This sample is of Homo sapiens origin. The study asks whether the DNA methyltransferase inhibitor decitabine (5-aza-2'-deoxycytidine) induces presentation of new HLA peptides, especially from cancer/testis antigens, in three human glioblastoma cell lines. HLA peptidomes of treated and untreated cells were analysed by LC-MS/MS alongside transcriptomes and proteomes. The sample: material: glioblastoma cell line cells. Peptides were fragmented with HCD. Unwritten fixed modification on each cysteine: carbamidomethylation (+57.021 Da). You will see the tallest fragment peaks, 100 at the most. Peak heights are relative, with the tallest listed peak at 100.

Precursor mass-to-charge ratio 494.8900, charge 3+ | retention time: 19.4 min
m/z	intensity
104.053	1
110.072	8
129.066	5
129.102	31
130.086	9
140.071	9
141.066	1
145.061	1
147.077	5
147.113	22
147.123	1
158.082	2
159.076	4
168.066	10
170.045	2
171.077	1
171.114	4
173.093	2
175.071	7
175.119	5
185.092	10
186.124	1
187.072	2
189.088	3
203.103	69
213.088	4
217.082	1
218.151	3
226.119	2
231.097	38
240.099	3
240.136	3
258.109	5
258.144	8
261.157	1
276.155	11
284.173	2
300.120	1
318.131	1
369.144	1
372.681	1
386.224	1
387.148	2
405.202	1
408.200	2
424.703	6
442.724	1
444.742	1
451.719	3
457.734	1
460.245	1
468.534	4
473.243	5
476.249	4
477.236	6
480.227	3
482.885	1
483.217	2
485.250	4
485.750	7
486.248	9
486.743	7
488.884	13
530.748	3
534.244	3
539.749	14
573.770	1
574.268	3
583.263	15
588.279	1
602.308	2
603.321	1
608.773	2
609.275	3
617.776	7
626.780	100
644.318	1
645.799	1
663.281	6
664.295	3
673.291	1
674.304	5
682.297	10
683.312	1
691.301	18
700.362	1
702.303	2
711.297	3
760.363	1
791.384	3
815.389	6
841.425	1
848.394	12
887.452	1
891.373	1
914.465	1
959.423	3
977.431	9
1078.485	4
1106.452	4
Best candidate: TESSTEGKEQ[Deamidated]EEK
Chance of being right: 0.99
Not ruled out: none in contention
Modified residues: deamidation on Q10 | Monoisotopic mass: 1481.6369 Da | Bond coverage: 12 of 12 | Protein match: Matrin-3 (MATR3, P43243) | Observed mass: 1481.648 Da
Peaks accounted for: y1 (147.113), y2 (276.155), y3 (405.202), y3++ (203.103), y4 (534.244), y5 (663.281), y6 (791.384), y7 (848.394), y7++ (424.703), y8 (977.431), y9 (1078.485), y9++ (539.749), y10++ (583.263), y11++ (626.780), y12++ (691.301), b2 (231.097), b3 (318.131), y1-H2O (129.102), y1-NH3 (130.086), y2-H2O (258.144), y8-H2O (959.423), y8-H2O++ (480.227), y9-H2O++ (530.748), y10-H2O++ (574.268), y11-H2O++ (617.776), y12-H2O++ (682.297), b2-H2O (213.088), b3-H2O (300.120), b4-H2O (387.148), precursor-H2O+++ (488.884), internal SS-CO (147.077), internal EG-CO (159.076), internal ST-H2O (171.077), internal SS (175.071), internal GK (186.124), internal EG (187.072), internal ST (189.088), internal ES (217.082)